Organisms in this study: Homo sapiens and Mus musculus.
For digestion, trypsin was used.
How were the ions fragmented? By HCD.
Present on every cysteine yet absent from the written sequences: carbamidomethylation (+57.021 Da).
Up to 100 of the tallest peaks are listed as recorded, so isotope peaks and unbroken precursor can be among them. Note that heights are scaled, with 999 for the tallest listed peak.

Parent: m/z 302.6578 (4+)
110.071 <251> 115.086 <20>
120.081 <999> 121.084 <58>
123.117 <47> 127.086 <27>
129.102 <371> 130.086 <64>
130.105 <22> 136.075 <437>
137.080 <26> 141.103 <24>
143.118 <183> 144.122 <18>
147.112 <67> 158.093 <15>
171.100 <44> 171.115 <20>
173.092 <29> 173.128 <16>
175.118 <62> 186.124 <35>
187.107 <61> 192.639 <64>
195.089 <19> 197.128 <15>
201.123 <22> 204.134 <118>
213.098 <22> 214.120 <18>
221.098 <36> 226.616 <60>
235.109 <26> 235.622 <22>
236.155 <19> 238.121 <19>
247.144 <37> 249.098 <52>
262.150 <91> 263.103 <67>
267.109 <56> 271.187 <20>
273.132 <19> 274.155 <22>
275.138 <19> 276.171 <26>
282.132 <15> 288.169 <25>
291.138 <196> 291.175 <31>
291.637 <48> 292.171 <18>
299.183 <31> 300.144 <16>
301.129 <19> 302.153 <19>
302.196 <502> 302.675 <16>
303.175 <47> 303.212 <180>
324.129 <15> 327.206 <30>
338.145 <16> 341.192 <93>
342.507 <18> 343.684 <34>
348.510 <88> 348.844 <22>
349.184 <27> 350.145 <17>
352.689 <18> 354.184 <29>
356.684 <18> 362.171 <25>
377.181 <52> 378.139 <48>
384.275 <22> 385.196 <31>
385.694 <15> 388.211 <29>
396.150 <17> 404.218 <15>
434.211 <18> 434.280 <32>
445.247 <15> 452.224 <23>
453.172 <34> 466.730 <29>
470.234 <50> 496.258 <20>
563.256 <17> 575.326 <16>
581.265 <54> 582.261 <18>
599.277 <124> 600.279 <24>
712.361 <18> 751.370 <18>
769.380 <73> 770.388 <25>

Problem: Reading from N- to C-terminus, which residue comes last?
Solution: Lysine, symbol K.

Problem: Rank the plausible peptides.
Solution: FKYGIEEHGK
Chance of being right: 99%

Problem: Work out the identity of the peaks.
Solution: 110.071 (immonium H), 120.081 (immonium F), 121.084 (immonium F M+1), 129.102 (y1-H2O), 130.086 (y1-NH3), 130.105 (y1-H2O M+1), 136.075 (immonium Y), 137.080 (immonium Y M+1), 147.112 (y1), 171.100 (y3++), 186.124 (y2-H2O), 187.107 (y2-NH3), 195.089 (internal HG), 204.134 (y2), 226.616 (y4-H2O++), 235.622 (y4++), 238.121 (y6+++), 249.098 (internal EH-H2O), 267.109 (internal EH), 276.171 (b2), 291.138 (y5-H2O++), 291.637 (y5-H2O++ M+1), 300.144 (y5++), 324.129 (internal EHG), 341.192 (y3), 349.184 (internal KYG), 354.184 (y9+++), 356.684 (y6++), 378.139 (internal EEH-H2O), 385.196 (y7++), 385.694 (y7++ M+1), 396.150 (internal EEH), 434.211 (b7++), 452.224 (y4-H2O), 453.172 (internal EEHG), 466.730 (y8++), 470.234 (y4), 496.258 (b4), 581.265 (y5-H2O), 599.277 (y5), 600.279 (y5 M+1), 712.361 (y6), 751.370 (y7-H2O), 769.380 (y7), 770.388 (y7 M+1)

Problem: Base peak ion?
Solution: At m/z 120.081 the ion is immonium F, which denotes the immonium ion of phenylalanine.

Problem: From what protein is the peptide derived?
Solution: Gap junction alpha-1 protein (GJA1, P17302, Homo sapiens), residues 135 to 144 (not unique: other genes encoding it, 1).

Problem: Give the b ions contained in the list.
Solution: b2, b4 and b7.

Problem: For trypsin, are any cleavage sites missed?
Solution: Yes, 1; the enzyme did not cut after K2.